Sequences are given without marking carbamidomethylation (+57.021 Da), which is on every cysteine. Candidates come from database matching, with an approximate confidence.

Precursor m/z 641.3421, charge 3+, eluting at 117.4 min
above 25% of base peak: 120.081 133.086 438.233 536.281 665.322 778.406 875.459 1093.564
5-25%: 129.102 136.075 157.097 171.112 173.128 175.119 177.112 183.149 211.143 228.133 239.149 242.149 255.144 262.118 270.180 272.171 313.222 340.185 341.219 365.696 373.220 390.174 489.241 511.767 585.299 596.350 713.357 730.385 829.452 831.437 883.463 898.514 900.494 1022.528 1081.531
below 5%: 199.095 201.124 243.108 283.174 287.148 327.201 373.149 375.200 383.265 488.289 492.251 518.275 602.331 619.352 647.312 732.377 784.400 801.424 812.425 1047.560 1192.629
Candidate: LGAVFNQVAFPLQ[+0.9840]YTPR
Reliability: 99%
Mods: deamidation on Q13
Formula: C91H136N22O24
Monoisotopic mass: 1921.0098 Da
Mass error: -2.8 ppm
Share of listed intensity explained: 78%
Bond coverage: 15 of 16
Source protein: Splicing factor 3B subunit 3 (SF3B3, Q15393)
Species: Homo sapiens
Residues whose order the peaks leave open: L1-G2
Annotation: immonium F at 120.081; immonium Y at 136.075; b2 at 171.112; y1 at 175.119; internal PL-CO at 183.149; internal PL at 211.143; internal QV at 228.133; b3 at 242.149; internal NQ at 243.108; y2-NH3 at 255.144; internal FN at 262.118; y2 at 272.171; a4 at 313.222; internal PLQ[+0.9840] at 340.185; b4 at 341.219; y3 at 373.220; internal GAVF at 375.200; internal FNQ at 390.174; y7++ at 438.233; b5 at 488.289; internal VFNQ at 489.241; y8++ at 511.767; y4-H2O at 518.275; y4 at 536.281; b6-NH3 at 585.299; b6 at 602.331; y5-H2O at 647.312; y5 at 665.322; b7-NH3 at 713.357; b7 at 730.385; y6 at 778.406; b8-NH3 at 812.425; b8 at 829.452; y7 at 875.459; b9-NH3 at 883.463; b9 at 900.494; y8 at 1022.528; b10 at 1047.560; y9 at 1093.564; y10 at 1192.629

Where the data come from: Species of origin: Homo sapiens. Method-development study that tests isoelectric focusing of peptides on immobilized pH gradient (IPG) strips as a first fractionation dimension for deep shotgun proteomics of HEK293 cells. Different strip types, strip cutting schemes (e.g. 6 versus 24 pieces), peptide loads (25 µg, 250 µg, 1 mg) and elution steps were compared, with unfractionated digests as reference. Proteins were digested with trypsin. Frag. method: HCD.